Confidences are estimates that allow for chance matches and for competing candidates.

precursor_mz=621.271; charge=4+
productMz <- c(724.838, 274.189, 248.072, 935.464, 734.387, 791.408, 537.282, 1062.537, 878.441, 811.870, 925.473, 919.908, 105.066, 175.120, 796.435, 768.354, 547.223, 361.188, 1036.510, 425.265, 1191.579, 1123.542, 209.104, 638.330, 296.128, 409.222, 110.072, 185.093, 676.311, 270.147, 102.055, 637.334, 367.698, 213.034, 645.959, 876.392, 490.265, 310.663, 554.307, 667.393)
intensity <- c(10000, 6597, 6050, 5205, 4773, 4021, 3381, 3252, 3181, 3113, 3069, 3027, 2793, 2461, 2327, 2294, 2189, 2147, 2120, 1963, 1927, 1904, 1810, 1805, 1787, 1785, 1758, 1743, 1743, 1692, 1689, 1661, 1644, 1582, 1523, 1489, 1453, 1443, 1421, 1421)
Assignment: SC[+57.0215]IGEPSESSPC[+57.0215]EHEELEHLR, probability 99%
Theoretical neutral mass: 2481.0537 Da | Matched intensity: 54% | Backbone bonds with an ion: 16 of 20 | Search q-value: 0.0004 | Species: Zalophus californianus | Precursor neutral mass: 2481.055 Da | Order not fixed by the main ion series: S1-C2, I3-E5, H19-L20
Annotated peaks:
mz,ion
102.055,Imm-E
110.072,Imm-H
175.120,y1
185.093,internal PS
248.072,b2
425.265,y3
537.282,y4-NH3
547.223,b5
554.307,y4
645.959,y16³⁺
667.393,y5
676.311,y10²⁺
724.838,y11²⁺
768.354,y12²⁺
796.435,y6
811.870,y13²⁺
876.392,y14²⁺
919.908,y15²⁺
925.473,y7
1062.537,y8
1191.579,y9
Probable co-eluting peptide: HASLQTTSTGSGPFTDVR/3 at m/z 621.31, with b2 209.104, y2 274.189, b4 409.222, y4 490.265, y5 637.334, b6 638.330, y6 734.387, y7 791.408, y8 878.441, y9 935.464, y10 1036.510, y11 1123.542

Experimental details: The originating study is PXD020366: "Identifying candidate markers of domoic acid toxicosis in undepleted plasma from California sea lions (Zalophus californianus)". Source organism: Zalophus californianus. Sample conditions: material: plasma, undepleted. Proteolysis was carried out with trypsin. For these measurements the instrument was Orbitrap Fusion Lumos.